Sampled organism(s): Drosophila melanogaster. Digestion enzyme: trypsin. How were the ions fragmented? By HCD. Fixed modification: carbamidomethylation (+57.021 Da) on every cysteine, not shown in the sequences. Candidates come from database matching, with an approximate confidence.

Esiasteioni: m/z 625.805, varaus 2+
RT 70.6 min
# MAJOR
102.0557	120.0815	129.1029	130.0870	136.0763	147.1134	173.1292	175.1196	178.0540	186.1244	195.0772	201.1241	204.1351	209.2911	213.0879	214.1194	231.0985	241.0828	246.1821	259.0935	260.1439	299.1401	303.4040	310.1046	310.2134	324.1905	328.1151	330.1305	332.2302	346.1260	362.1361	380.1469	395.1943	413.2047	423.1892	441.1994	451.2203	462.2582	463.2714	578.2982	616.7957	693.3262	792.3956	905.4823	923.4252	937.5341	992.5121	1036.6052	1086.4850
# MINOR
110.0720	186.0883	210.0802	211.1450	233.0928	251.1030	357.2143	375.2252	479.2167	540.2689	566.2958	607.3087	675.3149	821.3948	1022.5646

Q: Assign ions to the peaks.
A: 102.0557 (a1), 129.1029 (y1-H2O), 130.0870 (y1-NH3), 147.1134 (y1), 173.1292 (internal SL-CO), 186.1244 (y2-H2O), 201.1241 (internal SL), 204.1351 (y2), 231.0985 (a2), 241.0828 (b2-H2O), 259.0935 (b2), 260.1439 (internal MK), 328.1151 (b3-H2O), 330.1305 (internal VDD), 332.2302 (y3), 346.1260 (b3), 441.1994 (b4-H2O), 463.2714 (y4), 540.2689 (b5-H2O), 578.2982 (y5), 616.7957 (precursor-H2O++), 675.3149 (y6-H2O), 693.3262 (y6), 792.3956 (y7), 905.4823 (y8), 992.5121 (y9), 1086.4850 (b10-H2O)

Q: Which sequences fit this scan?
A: EESLVDDMKGK 99%

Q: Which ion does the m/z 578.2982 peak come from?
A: mz=578.2982; ion=y5; description=the last 5 residues (DMKGK), charge 1+

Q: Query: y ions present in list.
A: y1, y2, y3, y4, y5, y6, y7, y8 and y9.